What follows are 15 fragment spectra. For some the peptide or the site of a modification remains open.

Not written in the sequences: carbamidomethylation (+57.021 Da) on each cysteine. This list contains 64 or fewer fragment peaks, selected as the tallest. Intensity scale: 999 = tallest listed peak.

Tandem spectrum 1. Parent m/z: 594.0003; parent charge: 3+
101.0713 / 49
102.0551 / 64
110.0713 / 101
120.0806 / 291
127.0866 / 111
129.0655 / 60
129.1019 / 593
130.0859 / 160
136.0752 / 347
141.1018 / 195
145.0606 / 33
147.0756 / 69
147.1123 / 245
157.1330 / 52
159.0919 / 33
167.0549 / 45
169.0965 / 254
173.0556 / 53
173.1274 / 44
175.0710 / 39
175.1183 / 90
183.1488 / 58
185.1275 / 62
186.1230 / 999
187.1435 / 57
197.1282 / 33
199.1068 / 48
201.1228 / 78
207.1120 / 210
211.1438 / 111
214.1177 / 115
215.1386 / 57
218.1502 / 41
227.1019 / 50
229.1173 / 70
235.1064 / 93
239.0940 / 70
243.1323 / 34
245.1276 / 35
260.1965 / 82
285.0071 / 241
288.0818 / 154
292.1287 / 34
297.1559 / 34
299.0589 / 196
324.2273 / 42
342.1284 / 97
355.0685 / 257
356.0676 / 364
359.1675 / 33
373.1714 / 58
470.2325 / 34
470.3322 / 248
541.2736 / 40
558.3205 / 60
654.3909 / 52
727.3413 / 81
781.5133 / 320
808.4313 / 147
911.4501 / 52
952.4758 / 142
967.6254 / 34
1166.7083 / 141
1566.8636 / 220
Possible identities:
- NVGDDIAEGKPTLPLIK (0.90)
Chemical formula: C79H134N20O26
Cleavages seen: 7 of 16
Observed mass: 1778.979 Da
Ion assignments:
mz,ion
102.0551,E immonium
129.1019,y1-H2O
130.0859,y1-NH3
147.1123,y1
186.1230,a2
187.1435,y3^2+
214.1177,b2
260.1965,y2
288.0818,int(GDD)
324.2273,int(LPL)
470.3322,y4
781.5133,y7
808.4313,b16-H2O^2+
1166.7083,y11
1566.8636,y15

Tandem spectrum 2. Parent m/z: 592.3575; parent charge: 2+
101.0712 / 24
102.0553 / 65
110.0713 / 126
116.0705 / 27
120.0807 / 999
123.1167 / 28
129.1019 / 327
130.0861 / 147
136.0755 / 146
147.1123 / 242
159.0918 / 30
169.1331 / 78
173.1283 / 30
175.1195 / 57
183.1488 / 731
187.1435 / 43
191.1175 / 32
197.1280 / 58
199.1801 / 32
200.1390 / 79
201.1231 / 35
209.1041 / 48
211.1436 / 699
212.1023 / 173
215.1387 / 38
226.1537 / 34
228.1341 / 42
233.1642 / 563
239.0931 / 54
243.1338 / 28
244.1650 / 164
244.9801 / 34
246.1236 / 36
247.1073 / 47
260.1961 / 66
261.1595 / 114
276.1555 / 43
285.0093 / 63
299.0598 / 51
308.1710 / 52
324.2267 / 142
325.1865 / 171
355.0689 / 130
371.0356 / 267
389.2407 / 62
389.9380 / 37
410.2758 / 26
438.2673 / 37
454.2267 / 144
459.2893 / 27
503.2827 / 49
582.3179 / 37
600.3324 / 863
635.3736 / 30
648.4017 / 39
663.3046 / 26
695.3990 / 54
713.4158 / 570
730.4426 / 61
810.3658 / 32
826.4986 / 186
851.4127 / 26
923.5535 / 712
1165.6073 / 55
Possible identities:
- MLLIELLNPK (0.95)
Chemical formula: C55H98N12O14S
Cleavages seen: 5 of 9
Observed mass: 1182.700 Da
Ion assignments:
mz,ion
129.1019,y1-H2O
130.0861,y1-NH3
147.1123,y1
226.1537,y2-H2O
244.1650,y2
438.2673,int(LLNP)
582.3179,b5-H2O
600.3324,b5
695.3990,y6-H2O
713.4158,b6
826.4986,b7

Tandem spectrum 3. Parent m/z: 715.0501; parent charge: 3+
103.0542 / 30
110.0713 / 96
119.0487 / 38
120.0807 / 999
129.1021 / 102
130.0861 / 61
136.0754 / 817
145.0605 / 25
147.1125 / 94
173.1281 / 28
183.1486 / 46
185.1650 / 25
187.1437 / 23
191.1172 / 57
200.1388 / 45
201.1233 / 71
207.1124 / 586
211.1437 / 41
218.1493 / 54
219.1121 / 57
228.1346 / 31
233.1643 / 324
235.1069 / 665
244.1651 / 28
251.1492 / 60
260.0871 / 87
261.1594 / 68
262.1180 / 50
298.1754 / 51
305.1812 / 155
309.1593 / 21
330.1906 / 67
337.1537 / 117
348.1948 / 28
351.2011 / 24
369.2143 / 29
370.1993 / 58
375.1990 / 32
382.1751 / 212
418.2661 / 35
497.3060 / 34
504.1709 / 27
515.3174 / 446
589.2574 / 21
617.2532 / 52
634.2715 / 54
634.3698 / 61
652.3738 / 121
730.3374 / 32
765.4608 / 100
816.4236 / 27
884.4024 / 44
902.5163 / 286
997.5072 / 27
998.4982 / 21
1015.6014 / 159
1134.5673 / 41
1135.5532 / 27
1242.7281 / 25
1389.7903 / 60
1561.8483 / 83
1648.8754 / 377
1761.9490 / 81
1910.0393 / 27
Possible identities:
- YAFISGDFNLIHLHPLSAK (0.99)
Chemical formula: C102H151N25O26
Cleavages seen: 15 of 18
Observed mass: 2142.128 Da
Ion assignments:
mz,ion
110.0713,H immonium
120.0807,F immonium
129.1021,y1-H2O
130.0861,y1-NH3
136.0754,Y immonium
145.0605,int(SG)
147.1125,y1
183.1486,int(PL-CO)
191.1172,int(AF-CO)
200.1388,y2-H2O
201.1233,y2-NH3
207.1124,a2
211.1437,int(PL)
218.1493,y2
219.1121,int(AF)
228.1346,int(NL)
233.1643,int(FI-CO)
235.1069,b2
251.1492,int(IH)
260.0871,int(SGD)
261.1594,int(FI)
262.1180,int(FN)
298.1754,int(PLS)
305.1812,y3
369.2143,int(PLSA)
375.1990,int(FNL)
382.1751,b3
418.2661,y4
497.3060,y5-H2O
515.3174,y5
634.3698,y6-H2O
652.3738,y6
765.4608,y7
816.4236,y15-NH3^2+
902.5163,y8
1015.6014,y9
1242.7281,y11
1389.7903,y12
1561.8483,y14
1648.8754,y15
1761.9490,y16

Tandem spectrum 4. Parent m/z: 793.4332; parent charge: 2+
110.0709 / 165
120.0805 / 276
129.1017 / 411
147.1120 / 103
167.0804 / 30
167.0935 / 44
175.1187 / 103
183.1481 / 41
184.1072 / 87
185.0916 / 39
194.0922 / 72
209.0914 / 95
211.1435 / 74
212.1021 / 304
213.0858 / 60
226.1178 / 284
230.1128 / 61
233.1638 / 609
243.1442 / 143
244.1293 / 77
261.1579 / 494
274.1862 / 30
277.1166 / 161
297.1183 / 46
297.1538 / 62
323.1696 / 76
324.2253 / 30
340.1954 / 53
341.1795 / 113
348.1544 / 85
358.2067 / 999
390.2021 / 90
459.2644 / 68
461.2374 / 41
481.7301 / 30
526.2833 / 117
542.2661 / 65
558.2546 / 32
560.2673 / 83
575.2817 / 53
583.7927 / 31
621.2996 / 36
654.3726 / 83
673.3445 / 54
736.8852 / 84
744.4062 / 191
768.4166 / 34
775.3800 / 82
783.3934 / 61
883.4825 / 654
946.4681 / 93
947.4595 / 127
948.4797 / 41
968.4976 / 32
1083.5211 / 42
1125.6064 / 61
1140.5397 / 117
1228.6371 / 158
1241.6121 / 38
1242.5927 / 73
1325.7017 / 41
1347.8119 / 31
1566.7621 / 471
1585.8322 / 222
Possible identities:
- IFEANKPLLSDPNK (0.99)
Chemical formula: C72H116N18O22
Cleavages seen: 11 of 13
Observed mass: 1584.852 Da
Ion assignments:
mz,ion
120.0805,F immonium
129.1017,y1-H2O
147.1120,y1
183.1481,int(PL-CO)
184.1072,int(PN-CO)
185.0916,int(DP-CO)
211.1435,int(PL)
212.1021,int(PN)
213.0858,int(DP)
233.1638,a2
243.1442,b2-H2O
244.1293,y2-NH3
261.1579,b2
277.1166,int(FE)
324.2253,int(PLL)
340.1954,y3-H2O
341.1795,y3-NH3
348.1544,int(FEA)
358.2067,y3
390.2021,b3
461.2374,b4
526.2833,int(PLLSD)
558.2546,b5-NH3
560.2673,y5
575.2817,b5
673.3445,y6
736.8852,y13^2+
768.4166,y7-H2O
783.3934,b7-NH3
883.4825,y8
1125.6064,y10
1228.6371,b11
1325.7017,b12

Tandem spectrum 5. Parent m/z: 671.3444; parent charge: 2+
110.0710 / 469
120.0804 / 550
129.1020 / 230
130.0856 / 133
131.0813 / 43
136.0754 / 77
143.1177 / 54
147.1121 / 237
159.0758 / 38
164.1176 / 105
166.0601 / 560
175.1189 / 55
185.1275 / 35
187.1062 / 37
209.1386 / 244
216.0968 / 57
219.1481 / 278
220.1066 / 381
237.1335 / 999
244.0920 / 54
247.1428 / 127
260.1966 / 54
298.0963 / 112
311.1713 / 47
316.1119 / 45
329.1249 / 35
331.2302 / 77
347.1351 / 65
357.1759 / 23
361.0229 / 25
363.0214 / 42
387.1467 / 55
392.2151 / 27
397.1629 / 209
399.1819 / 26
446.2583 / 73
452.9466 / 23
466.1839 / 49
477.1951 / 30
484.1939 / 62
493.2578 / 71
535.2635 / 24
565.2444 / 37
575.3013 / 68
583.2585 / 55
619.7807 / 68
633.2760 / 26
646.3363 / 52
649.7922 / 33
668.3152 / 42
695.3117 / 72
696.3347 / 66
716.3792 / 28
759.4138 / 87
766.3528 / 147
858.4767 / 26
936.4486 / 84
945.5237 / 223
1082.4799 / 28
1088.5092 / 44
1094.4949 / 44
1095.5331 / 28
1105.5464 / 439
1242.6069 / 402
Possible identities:
- VHCSVLAEDAIK (0.99)
Chemical formula: C57H96N16O19S
Cleavages seen: 11 of 11
Observed mass: 1340.674 Da
Ion assignments:
mz,ion
110.0710,H immonium
129.1020,y1-H2O
130.0856,y1-NH3
147.1121,y1
185.1275,int(LA)
187.1062,int(SV)
209.1386,a2
237.1335,b2
260.1966,y2
298.0963,int(HC)
316.1119,int(AED)
329.1249,int(CSV-H2O)
331.2302,y3
347.1351,int(CSV)
387.1467,int(AEDA)
397.1629,b3
446.2583,y4
466.1839,b4-H2O
484.1939,b4
565.2444,b5-H2O
575.3013,y5
583.2585,b5
646.3363,y6
696.3347,b6
759.4138,y7
858.4767,y8
945.5237,y9
1082.4799,b10
1088.5092,y10-NH3
1105.5464,y10
1242.6069,y11

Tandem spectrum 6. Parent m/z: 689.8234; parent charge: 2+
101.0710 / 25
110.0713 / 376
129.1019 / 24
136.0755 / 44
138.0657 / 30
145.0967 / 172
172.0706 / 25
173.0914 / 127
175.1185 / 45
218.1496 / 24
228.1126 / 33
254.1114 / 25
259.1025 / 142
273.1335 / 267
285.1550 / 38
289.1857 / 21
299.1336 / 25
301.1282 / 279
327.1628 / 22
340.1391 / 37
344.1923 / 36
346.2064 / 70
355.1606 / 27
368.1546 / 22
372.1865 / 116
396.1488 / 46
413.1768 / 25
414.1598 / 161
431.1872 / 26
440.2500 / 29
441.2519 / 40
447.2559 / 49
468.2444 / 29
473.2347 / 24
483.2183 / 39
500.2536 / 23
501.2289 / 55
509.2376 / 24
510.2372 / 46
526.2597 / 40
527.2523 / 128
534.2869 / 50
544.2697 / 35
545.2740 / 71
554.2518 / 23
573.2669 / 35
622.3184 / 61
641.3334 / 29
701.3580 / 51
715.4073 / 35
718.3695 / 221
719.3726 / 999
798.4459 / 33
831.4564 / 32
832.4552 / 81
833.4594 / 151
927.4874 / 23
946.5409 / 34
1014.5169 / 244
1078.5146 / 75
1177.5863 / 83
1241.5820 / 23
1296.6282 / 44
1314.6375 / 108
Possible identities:
- HYSEM[Oxidation]GLEQLR (0.90)
Chemical formula: C58H91N17O20S
Cleavages seen: 4 of 10
Observed mass: 1377.632 Da
Ion assignments:
mz,ion
101.0710,Q immonium
110.0713,H immonium
136.0755,Y immonium
175.1185,y1
273.1335,a2
301.1282,b2
715.4073,y6
798.4459,y7-CH4SO
927.4874,y8-CH4SO
1014.5169,y9-CH4SO
1078.5146,y9
1177.5863,y10-CH4SO
1241.5820,y10

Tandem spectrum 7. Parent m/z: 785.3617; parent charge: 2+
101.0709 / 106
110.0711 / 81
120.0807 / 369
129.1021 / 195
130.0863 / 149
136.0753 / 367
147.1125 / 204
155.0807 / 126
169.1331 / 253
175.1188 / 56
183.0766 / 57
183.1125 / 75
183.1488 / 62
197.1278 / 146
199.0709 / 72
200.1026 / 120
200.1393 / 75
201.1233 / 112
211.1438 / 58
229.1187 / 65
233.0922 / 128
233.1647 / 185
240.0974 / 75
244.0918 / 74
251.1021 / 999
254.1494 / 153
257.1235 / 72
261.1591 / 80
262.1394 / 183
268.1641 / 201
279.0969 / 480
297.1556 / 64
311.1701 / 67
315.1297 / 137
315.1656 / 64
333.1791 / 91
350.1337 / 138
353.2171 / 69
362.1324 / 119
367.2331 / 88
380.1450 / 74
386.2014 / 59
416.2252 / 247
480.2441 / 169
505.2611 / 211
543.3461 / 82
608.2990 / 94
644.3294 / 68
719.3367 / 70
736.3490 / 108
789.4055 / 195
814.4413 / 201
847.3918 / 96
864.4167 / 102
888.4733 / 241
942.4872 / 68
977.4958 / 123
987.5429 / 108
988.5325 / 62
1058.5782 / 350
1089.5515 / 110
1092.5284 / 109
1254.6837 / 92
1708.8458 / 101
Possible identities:
- DYAQDLQQQFADK (0.99)
Chemical formula: C68H100N18O25
Cleavages seen: 10 of 12
Observed mass: 1568.709 Da
Ion assignments:
mz,ion
101.0709,Q immonium
120.0807,F immonium
129.1021,y1-H2O
130.0863,y1-NH3
136.0753,Y immonium
147.1125,y1
200.1026,int(AQ)
201.1233,int(DL-CO)
229.1187,int(DL)
244.0918,int(QD)
251.1021,a2
257.1235,int(QQ)
262.1394,y2
279.0969,b2
315.1297,int(AQD)
315.1656,y3-H2O
333.1791,y3
350.1337,b3
480.2441,y4
608.2990,y5
719.3367,y6-NH3
847.3918,y7-NH3
864.4167,y7
977.4958,y8
1092.5284,y9

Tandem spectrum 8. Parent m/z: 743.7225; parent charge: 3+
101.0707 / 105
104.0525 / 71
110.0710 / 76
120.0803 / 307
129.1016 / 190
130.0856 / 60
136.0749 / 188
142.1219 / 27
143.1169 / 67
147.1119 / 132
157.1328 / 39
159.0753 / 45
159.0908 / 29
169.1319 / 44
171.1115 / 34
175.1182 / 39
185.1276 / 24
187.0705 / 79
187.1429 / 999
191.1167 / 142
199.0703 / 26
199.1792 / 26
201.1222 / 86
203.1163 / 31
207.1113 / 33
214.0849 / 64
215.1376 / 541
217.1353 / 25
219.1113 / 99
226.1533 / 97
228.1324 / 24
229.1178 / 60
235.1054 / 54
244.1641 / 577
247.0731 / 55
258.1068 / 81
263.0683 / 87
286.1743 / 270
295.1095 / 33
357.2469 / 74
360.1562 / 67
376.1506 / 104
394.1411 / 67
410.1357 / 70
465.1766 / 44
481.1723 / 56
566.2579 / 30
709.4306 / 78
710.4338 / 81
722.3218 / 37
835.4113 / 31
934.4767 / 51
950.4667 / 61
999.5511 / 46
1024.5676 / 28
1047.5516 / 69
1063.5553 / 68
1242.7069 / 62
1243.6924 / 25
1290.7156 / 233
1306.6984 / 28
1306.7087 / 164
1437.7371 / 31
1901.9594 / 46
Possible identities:
- TLAFMDIMPM[Oxidation]AEGHVLVIPK (0.55)
- TLAFMDIM[Oxidation]PMAEGHVLVIPK (0.25)
- TLAFM[Oxidation]DIMPMAEGHVLVIPK (0.10)
Observed mass: 2228.146 Da
Ion assignments (top candidate):
mz,ion
104.0525,M immonium
110.0710,H immonium
120.0803,F immonium
129.1016,y1-H2O
130.0856,y1-NH3
147.1119,y1
157.1328,int(LA-CO)
159.0753,int(EG-CO)
185.1276,int(LA)
187.0705,int(EG)
187.1429,a2
191.1167,int(AF-CO)
201.1222,int(DI-CO)
215.1376,b2
219.1113,int(AF)
226.1533,y2-H2O
229.1178,int(DI)
244.1641,y2
247.0731,int(MD)
258.1068,int(AEG)
286.1743,b3
357.2469,y3
360.1562,int(MDI)
394.1411,int(FMD)
465.1766,int(AFMD)
1242.7069,y12-CH4SO
1306.7087,y12
1437.7371,y13

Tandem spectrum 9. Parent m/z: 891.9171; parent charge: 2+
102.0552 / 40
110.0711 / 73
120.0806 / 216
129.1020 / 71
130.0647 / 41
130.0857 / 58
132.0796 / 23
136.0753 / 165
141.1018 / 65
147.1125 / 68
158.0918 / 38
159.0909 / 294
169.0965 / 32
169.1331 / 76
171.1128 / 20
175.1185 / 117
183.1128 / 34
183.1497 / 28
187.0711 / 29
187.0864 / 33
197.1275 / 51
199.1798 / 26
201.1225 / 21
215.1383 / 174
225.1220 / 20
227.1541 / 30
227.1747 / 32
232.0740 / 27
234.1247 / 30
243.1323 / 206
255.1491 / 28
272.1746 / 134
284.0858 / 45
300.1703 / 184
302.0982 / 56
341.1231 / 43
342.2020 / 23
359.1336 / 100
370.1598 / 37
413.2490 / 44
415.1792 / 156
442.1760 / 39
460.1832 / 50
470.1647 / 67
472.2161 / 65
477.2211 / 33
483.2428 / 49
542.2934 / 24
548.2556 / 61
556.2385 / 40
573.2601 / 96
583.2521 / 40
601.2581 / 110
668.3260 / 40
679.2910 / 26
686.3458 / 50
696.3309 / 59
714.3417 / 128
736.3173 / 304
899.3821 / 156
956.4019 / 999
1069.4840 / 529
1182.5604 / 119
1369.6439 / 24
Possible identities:
- LEGDWLIGYGMACAAR (0.99)
Chemical formula: C78H119N21O23S2
Cleavages seen: 11 of 15
Observed mass: 1781.820 Da
Ion assignments:
mz,ion
102.0552,E immonium
136.0753,Y immonium
158.0918,y1-NH3
159.0909,W immonium
171.1128,int(IG)
175.1185,y1
187.0711,int(EG)
199.1798,int(LI-CO)
215.1383,a2
225.1220,b2-H2O
227.1747,int(LI)
232.0740,int(AC)
243.1323,b2
272.1746,int(WL-CO)
284.0858,int(EGD-H2O)
300.1703,int(WL)
302.0982,int(EGD)
359.1336,int(GDW)
413.2490,int(WLI)
415.1792,b4
472.2161,int(GDWL)
477.2211,y4
548.2556,y5
573.2601,a5
583.2521,b5-H2O
601.2581,b5
679.2910,y6
686.3458,a6
696.3309,b6-H2O
714.3417,b6
736.3173,y7
899.3821,y8
956.4019,y9
1069.4840,y10
1182.5604,y11

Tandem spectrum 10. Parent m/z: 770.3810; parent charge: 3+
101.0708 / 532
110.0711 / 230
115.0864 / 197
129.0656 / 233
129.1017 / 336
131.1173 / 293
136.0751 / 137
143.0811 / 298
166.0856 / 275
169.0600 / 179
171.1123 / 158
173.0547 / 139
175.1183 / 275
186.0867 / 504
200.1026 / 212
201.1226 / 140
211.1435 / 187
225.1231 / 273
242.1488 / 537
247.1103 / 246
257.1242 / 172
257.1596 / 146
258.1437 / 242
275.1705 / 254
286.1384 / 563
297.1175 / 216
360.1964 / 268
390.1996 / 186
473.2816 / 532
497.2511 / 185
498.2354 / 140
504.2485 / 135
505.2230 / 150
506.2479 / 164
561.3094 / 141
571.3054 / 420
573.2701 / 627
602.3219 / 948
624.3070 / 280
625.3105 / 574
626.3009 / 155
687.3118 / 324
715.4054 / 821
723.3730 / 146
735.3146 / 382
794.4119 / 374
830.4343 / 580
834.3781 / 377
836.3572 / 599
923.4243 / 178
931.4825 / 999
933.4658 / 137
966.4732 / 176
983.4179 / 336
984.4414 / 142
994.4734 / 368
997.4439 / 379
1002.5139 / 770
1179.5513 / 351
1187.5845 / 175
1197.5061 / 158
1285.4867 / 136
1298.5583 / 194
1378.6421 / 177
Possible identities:
- VM[Oxidation]IHQPSGGAQGQATDIEINAR (0.99)
Chemical formula: C95H157N31O34S
Cleavages seen: 14 of 21
Observed mass: 2308.121 Da
Ion assignments:
mz,ion
101.0708,Q immonium
110.0711,H immonium
175.1183,y1
186.0867,int(GGA)
247.1103,b2
257.1242,int(GAQ)
360.1964,b3
473.2816,y4
497.2511,b4
561.3094,b5-CH4SO
602.3219,y5
625.3105,b5
715.4054,y6
830.4343,y7
931.4825,y8
966.4732,b19-H2O^2+
994.4734,b10
1002.5139,y9
1179.5513,b12
1187.5845,y11
1378.6421,b14

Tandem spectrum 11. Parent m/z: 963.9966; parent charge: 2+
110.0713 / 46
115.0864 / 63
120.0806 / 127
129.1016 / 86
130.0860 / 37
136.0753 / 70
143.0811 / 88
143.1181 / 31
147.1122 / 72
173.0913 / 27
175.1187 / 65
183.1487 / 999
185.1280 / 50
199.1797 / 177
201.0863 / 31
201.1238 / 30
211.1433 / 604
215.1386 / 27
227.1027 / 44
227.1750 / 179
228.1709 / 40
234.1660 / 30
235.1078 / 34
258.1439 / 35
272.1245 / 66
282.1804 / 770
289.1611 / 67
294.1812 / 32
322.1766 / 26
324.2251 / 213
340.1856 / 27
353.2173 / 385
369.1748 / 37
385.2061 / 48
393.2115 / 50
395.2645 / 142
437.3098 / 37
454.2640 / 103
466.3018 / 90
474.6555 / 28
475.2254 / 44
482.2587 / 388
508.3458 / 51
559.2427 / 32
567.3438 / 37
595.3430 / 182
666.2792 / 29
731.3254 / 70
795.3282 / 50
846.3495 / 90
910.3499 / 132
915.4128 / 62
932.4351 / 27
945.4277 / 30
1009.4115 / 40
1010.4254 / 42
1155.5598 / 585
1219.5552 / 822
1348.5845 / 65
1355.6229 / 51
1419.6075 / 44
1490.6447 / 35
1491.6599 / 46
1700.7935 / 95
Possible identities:
- LLPIAAEPLVDETM[Oxidation]ENR (0.99)
Chemical formula: C83H139N21O29S
Cleavages seen: 12 of 16
Observed mass: 1925.979 Da
Ion assignments:
mz,ion
175.1187,y1
199.1797,a2
227.1750,b2
272.1245,int(AAE)
282.1804,int(PIA)
289.1611,y2
322.1766,int(EPL-H2O)
324.2251,b3
340.1856,int(EPL)
353.2173,int(PIAA)
369.1748,int(AAEP)
385.2061,int(IAAE)
395.2645,int(LPIA)
437.3098,b4
482.2587,int(PIAAE)
508.3458,b5
666.2792,y5
731.3254,y6-CH4SO
795.3282,y6
846.3495,y7-CH4SO
910.3499,y7
1009.4115,y8
1155.5598,y10-CH4SO
1219.5552,y10
1348.5845,y11
1419.6075,y12
1490.6447,y13
1491.6599,y13 13C
1700.7935,y15

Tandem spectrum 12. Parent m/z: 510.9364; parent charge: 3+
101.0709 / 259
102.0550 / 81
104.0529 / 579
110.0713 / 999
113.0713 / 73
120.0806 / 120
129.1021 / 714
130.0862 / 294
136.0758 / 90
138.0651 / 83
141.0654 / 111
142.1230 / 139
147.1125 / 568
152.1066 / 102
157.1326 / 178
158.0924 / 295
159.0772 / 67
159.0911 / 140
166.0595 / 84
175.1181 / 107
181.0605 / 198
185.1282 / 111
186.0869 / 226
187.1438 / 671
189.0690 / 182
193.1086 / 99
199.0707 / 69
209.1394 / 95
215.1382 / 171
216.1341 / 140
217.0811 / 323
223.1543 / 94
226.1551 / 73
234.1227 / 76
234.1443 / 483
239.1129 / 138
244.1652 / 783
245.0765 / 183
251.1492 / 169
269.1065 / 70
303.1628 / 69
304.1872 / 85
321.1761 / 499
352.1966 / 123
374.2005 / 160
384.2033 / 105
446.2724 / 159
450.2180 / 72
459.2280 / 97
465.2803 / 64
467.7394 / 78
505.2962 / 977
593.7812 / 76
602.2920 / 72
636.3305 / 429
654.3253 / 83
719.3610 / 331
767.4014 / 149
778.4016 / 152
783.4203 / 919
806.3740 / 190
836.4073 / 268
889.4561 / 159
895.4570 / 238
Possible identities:
- LTLHTSNQMLASSK (0.99)
Chemical formula: C64H111N19O22S
Cleavages seen: 9 of 13
Observed mass: 1529.787 Da
Ion assignments:
mz,ion
101.0709,Q immonium
104.0529,M immonium
110.0713,H immonium
129.1021,y1-H2O
130.0862,y1-NH3
141.0654,int(AS-H2O)
147.1125,y1
157.1326,int(LA-CO)
159.0772,int(AS)
185.1282,int(LA)
187.1438,a2
215.1382,b2
216.1341,y2-H2O
223.1543,int(LH-CO)
234.1443,y2
239.1129,int(HT)
251.1492,int(LH)
303.1628,y3-H2O
321.1761,y3
352.1966,int(TLH)
374.2005,y4-H2O
384.2033,b7^2+
465.2803,b4
505.2962,y5
593.7812,y11-NH3^2+
602.2920,y11^2+
636.3305,y6
767.4014,b7
895.4570,b8

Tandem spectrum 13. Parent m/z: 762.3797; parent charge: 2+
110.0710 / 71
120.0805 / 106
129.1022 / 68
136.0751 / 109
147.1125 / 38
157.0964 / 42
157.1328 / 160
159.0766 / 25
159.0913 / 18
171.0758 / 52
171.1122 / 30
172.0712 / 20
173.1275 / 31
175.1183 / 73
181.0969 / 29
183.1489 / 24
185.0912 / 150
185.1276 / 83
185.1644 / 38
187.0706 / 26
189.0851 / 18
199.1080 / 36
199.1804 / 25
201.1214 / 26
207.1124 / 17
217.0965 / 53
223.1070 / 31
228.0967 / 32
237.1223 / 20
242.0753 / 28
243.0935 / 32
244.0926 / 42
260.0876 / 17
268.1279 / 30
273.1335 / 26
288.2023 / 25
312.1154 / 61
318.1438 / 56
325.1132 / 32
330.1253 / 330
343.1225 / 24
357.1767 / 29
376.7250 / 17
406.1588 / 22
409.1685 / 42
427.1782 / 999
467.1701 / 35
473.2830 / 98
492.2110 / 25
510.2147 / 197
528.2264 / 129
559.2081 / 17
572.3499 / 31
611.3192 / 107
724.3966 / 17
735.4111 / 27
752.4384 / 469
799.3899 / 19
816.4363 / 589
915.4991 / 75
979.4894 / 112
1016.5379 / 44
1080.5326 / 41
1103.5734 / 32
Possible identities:
- LADGSTYPM[Oxidation]VGQLR (0.99)
Chemical formula: C65H106N18O22S
Cleavages seen: 7 of 13
Observed mass: 1522.745 Da
Ion assignments:
mz,ion
136.0751,Y immonium
157.1328,a2
175.1183,y1
185.1276,b2
242.0753,int(DGS-H2O)
244.0926,int(ADG)
260.0876,int(DGS)
288.2023,y2
357.1767,b4
409.1685,int(GSTY)
473.2830,y4
572.3499,y5
752.4384,y7-CH4SO
816.4363,y7
915.4991,y8-CH4SO
1103.5734,y10-CH4SO

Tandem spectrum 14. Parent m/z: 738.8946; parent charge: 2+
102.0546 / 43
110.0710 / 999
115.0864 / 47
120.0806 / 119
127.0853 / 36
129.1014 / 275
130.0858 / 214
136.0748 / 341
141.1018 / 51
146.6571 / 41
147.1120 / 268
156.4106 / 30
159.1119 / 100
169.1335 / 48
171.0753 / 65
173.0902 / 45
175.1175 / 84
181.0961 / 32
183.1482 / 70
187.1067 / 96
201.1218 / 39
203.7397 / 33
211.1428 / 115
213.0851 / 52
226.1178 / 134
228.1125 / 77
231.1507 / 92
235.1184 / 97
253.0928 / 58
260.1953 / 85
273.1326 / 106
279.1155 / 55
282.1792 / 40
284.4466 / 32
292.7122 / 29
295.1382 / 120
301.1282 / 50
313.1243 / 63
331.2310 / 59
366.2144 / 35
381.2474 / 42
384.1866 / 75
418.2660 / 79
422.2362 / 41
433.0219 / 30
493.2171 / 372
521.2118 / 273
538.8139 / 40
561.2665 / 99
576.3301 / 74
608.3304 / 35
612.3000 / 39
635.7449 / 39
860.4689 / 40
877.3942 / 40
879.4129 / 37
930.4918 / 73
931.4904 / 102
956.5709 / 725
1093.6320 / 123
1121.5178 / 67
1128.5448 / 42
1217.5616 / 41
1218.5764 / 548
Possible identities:
- YGYHPLAVSASAIK (0.99)
Chemical formula: C69H105N17O19
Cleavages seen: 7 of 13
Observed mass: 1475.775 Da
Ion assignments:
mz,ion
110.0710,H immonium
129.1014,y1-H2O
130.0858,y1-NH3
136.0748,Y immonium
147.1120,y1
159.1119,int(VS-CO)
183.1482,int(PL-CO)
187.1067,int(VS)
211.1428,int(PL)
235.1184,int(HP)
260.1953,y2
273.1326,int(YH-CO)
282.1792,int(PLA)
301.1282,int(YH)
331.2310,y3
381.2474,int(PLAV)
418.2660,y4
493.2171,a4
521.2118,b4
576.3301,y6
956.5709,y10
1093.6320,y11
1128.5448,b11-H2O

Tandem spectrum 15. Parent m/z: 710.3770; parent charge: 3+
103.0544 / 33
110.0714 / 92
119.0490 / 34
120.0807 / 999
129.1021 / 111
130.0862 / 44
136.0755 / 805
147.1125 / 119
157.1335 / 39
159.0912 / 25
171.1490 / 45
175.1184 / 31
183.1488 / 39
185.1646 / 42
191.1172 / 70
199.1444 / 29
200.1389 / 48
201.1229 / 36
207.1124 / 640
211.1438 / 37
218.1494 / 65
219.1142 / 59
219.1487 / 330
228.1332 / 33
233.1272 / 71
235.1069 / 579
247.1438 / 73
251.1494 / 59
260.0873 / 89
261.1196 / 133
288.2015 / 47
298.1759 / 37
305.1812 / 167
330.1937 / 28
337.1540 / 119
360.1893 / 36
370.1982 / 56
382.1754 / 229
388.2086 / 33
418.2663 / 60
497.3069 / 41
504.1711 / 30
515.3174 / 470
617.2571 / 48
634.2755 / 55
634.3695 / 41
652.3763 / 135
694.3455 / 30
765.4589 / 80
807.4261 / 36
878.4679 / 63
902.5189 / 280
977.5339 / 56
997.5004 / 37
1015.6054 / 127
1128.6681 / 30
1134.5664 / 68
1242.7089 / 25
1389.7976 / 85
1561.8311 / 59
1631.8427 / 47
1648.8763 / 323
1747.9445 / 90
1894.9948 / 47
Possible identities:
- YAFVSGDFNLIHLHPLSAK (0.99)
Chemical formula: C101H149N25O26
Cleavages seen: 14 of 18
Observed mass: 2128.109 Da
Ion assignments:
mz,ion
110.0714,H immonium
120.0807,F immonium
129.1021,y1-H2O
130.0862,y1-NH3
136.0755,Y immonium
147.1125,y1
183.1488,int(PL-CO)
191.1172,int(AF-CO)
200.1389,y2-H2O
201.1229,y2-NH3
207.1124,a2
211.1438,int(PL)
218.1494,y2
219.1142,int(AF)
219.1487,int(FV-CO)
228.1332,int(NL)
235.1069,b2
247.1438,int(FV)
251.1494,int(IH)
260.0873,int(SGD)
298.1759,int(PLS)
305.1812,y3
382.1754,b3
388.2086,int(HLH)
418.2663,y4
497.3069,y5-H2O
515.3174,y5
634.3695,y6-H2O
652.3763,y6
765.4589,y7
902.5189,y8
1015.6054,y9
1389.7976,y12
1561.8311,y14
1631.8427,y15-NH3
1648.8763,y15
1747.9445,y16

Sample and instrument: The protein sample was treated with trypsin for digestion. These spectra were measured on Q Exactive. Note that fragments of known charge are reported as if singly charged.